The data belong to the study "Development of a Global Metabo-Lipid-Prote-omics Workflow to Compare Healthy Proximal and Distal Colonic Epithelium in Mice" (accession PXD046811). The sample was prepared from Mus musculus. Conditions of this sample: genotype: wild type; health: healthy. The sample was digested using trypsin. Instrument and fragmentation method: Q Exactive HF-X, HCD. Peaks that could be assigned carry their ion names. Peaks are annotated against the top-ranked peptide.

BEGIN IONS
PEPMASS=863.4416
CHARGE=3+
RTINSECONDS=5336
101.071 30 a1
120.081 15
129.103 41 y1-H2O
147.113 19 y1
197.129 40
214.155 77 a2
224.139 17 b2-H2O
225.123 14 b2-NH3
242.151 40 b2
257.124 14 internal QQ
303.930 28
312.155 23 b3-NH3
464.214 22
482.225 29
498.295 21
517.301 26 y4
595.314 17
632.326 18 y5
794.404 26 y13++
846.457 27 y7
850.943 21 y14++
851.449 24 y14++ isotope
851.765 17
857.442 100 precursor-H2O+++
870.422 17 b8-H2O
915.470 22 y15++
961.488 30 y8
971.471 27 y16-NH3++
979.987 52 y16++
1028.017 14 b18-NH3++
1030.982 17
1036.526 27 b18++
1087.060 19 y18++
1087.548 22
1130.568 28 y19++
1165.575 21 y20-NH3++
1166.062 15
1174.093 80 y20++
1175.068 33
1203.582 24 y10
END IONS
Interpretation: QLSSTIEELKQQNQDTLDQLEK
Conf.: confident
Not ruled out: n/a
Mods: none
Molecular formula: C108H182N30O43
Mass error: +2.0 ppm
Explained intensity: 76%
Backbone bonds with an ion: 13 of 21
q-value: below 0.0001
Source protein: Golgin subfamily A member 2 (Golga2, Q921M4)
Protein positions: 175-196
Taxon: Mus musculus
Measured neutral mass: 2587.303 Da
Stretches of unproven order: Q1-L2, T5-I6, K10-Q12, N13-Q14, T16-L17, Q19-E21